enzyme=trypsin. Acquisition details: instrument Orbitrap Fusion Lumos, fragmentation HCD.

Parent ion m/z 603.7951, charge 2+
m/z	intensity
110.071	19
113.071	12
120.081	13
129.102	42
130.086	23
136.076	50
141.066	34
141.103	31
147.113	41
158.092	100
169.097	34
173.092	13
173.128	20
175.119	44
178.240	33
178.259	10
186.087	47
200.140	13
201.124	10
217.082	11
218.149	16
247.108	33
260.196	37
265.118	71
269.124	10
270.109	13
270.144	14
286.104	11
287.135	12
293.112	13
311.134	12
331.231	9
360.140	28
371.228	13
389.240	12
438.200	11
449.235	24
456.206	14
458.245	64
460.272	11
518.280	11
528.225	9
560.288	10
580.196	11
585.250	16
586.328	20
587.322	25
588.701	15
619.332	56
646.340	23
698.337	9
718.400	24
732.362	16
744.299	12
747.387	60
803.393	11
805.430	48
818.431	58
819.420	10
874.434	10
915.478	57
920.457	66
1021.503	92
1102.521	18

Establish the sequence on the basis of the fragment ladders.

Precursor (2+) at m/z 603.7951: neutral mass 1205.576 Da.

Reading from the C-terminal end, the y series starts at water plus a proton (19.018):
y1 147.113: +128.095 = K
y2 260.196: +113.083 = L/I
y3 389.240: +129.044 = E
y4 518.280: +129.040 = E
y5 619.332: +101.052 = T
y6 718.400: +99.068 = V
y7 805.430: +87.030 = S
y8 920.457: +115.027 = possibly D
y9 1021.503: +101.046 = T
From the last y ion to the whole peptide (MH+): 185.08 = a gap that could be A + N, or G + Q

b series, reading in from the N-terminus, initial value a proton (1.007):
b2 186.087: +185.080 = a gap that could be A + N, or G + Q
b3 287.135: +101.048 = T

Sequence with mass gaps: {185.080}T{115.027}SVTEELK. L is written for L/I.

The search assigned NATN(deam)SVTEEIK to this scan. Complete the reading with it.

The gap of 185.080 is NA, calculated 185.080.
The gap of 115.027 is N(deam), calculated 115.027.
Peptide mass: 1205.578 Da (calculated).

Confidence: firm, 99%
Peak labels: y1-H2O at 129.102; y1-NH3 at 130.086; y1 at 147.113; a2 at 158.092; b2 at 186.087; y2 at 260.196; b3-H2O at 269.124; b3-NH3 at 270.109; b3 at 287.135; internal TEE at 360.140; y3-H2O at 371.228; y3 at 389.240; y4 at 518.280; y5 at 619.332; y6 at 718.400; y7 at 805.430; y8 at 920.457; y9 at 1021.503